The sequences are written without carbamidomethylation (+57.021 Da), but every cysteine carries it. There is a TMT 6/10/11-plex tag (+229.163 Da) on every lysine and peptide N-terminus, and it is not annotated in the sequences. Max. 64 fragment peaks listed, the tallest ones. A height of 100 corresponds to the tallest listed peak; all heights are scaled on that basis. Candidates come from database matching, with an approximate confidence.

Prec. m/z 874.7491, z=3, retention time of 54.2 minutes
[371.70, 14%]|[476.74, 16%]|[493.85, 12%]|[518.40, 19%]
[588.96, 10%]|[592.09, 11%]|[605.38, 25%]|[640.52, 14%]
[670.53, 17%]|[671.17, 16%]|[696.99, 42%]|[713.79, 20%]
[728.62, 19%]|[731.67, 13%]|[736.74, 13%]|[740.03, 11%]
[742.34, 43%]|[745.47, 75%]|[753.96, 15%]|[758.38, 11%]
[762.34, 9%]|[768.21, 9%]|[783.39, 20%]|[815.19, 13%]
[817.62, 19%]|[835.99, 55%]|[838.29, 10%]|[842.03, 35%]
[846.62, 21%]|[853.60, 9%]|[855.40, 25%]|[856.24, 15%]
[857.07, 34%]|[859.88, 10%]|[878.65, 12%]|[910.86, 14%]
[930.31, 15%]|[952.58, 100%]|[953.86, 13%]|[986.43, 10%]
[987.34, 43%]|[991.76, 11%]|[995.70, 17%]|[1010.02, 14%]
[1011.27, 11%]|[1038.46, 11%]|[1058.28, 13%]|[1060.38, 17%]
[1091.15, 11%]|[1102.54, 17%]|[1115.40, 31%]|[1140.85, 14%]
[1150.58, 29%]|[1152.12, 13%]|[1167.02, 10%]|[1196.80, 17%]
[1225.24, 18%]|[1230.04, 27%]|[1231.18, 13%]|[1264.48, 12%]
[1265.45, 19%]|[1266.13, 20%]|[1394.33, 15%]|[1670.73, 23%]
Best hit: PTMADELYDQNYPIHSVEDR (very likely, 85%); alternatively PTMADELYNQDYPIHSVEDR (long shot, 5%)
More than one sequence is compatible with the scan.
Elemental formula: C111[13C]4H173N28[15N]O39S; Monoisotopic mass: 2621.2271 Da; Error: -0.6 ppm; Intensity explained: 48%; Bonds covered: 13 of 19
Ions assigned for the leading candidate:
- y4, 518.40
- y5, 605.38
- y6, 742.34
- y6^2+, 371.70
- y7, 855.40
- y8, 952.58
- y8^2+, 476.74
- y9, 1115.40
- y12^2+, 736.74
- b5, 745.47
- b7, 987.34
- b8, 1150.58
- b9, 1265.45
- b10^2+, 696.99
- b12, 1670.73
- b12^2+, 835.99
- b17^2+, 1102.54
- b18^2+, 1167.02
- y7 isotope, 856.24

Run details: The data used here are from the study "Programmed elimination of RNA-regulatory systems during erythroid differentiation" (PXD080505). Species in the dataset: Homo sapiens and Mus musculus. The sample: material: sorted blood reticulocytes; method: TMT multiplexed, SPS-MS3 with FAIMS; fraction: BPRP fraction 07. Proteolysis: trypsin. Acquired with CID fragmentation. Low-resolution MS/MS; allow 0.5 m/z on fragment masses.